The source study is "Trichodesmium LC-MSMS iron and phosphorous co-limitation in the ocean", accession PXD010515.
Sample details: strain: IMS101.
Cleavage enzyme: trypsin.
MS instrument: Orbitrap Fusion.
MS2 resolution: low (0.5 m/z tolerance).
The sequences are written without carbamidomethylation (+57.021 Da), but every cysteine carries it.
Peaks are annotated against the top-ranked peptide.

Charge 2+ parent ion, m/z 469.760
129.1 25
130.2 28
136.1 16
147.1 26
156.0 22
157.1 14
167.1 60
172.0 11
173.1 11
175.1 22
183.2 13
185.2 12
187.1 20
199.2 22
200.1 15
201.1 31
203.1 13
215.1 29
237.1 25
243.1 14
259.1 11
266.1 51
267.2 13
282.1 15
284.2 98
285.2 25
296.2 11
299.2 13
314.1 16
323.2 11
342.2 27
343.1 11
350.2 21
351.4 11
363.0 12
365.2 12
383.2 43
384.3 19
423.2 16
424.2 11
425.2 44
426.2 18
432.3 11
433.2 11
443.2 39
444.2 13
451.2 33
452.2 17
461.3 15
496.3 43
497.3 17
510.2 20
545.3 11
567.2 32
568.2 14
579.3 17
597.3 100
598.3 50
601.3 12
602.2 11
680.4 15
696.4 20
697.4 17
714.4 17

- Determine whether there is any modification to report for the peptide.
  Yes. Modification(s): cyclisation to pyroglutamate on the N-terminus.

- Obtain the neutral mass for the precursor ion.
  937.505 Da. Working: subtract the proton mass 1.00728 from the m/z, then multiply by 2.

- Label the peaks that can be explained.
  597.3 (y5) | 284.2 (y2) | 266.1 (y2-H2O) | 598.3 (y5 13C) | 425.2 (b4-H2O) | 383.2 (y3) | 496.3 (y4) | 443.2 (b4) | 215.1 (a2) | 342.2 (b3) | 147.1 (y1) | 129.1 (y1-H2O) | 696.4 (y6) | 497.3 (y4 13C) | 314.1 (a3) | 243.1 (b2) | 444.2 (b4 13C) | 365.2 (y3-H2O)

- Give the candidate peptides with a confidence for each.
  1. (pyro)-QMVTLVHK - almost certain

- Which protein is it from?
  Isocitrate dehydrogenase [NADP] (Tery_0071, Q11A94), residues 230 to 237.

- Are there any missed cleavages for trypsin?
  None.

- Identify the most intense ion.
  It is y5 at m/z 597.3: the last 5 residues (TLVHK), charge 1+.